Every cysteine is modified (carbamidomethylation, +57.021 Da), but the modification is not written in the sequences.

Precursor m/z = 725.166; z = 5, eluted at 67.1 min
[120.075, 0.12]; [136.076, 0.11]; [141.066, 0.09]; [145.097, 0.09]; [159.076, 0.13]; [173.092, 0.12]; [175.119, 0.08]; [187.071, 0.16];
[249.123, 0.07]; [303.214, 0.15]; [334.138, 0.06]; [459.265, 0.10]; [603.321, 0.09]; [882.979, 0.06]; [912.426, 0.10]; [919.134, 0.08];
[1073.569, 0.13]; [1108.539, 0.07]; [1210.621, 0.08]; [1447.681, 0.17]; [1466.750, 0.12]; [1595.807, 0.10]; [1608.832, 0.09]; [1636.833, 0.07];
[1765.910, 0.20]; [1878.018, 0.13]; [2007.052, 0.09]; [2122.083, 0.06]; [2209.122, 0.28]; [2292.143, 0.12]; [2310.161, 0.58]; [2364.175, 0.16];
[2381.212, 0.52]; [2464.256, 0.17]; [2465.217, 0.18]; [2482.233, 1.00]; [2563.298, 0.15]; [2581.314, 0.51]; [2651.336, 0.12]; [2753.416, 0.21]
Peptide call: not identified

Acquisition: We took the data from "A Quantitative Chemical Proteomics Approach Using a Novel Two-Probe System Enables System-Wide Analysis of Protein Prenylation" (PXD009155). Species in the dataset: Homo sapiens and Mus musculus. Digested with trypsin. Data were collected on Q Exactive.